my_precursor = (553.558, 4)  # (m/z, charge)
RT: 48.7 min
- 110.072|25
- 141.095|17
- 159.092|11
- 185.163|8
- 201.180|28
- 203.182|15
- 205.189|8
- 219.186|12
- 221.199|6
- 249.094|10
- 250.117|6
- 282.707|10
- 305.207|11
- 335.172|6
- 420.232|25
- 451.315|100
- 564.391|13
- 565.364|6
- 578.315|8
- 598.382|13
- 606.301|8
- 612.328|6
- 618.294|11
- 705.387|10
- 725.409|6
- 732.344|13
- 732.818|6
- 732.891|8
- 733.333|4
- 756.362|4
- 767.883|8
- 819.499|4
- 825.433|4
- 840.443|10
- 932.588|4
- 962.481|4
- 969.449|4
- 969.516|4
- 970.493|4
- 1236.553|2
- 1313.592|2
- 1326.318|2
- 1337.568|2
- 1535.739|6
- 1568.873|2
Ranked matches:
* [iTRAQ8plex]-SGYIDEHELDALLK[iTRAQ8plex], near certain, 99%
Modified residues: an iTRAQ 8-plex tag on the N-terminus and an iTRAQ 8-plex tag on K14; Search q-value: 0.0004; From protein: Calretinin (CALB2, P22676); Location: 212-225; Precursor neutral mass: 2210.203 Da; Residues the ladder does not order: S1-Y3, E6-E8, L9-D10
Ions assigned:
m/z 110.072: Imm-H
m/z 282.707: y2^2
m/z 451.315: y1
m/z 564.391: y2
m/z 612.328: b3
m/z 618.294: b8^2
m/z 725.409: b4
m/z 732.344: b10^2
m/z 767.883: b11^2
m/z 840.443: b5

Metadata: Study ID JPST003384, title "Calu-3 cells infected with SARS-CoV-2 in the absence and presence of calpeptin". In terms of species, the sample is from Homo sapiens. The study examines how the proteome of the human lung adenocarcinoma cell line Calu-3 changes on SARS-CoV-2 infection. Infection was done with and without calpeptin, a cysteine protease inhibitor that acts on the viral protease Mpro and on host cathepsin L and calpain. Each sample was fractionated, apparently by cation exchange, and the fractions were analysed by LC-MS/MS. Experimental condition: strain: Calu-3; material: cells. The protease used was trypsin. MS instrument: TripleTOF 5600.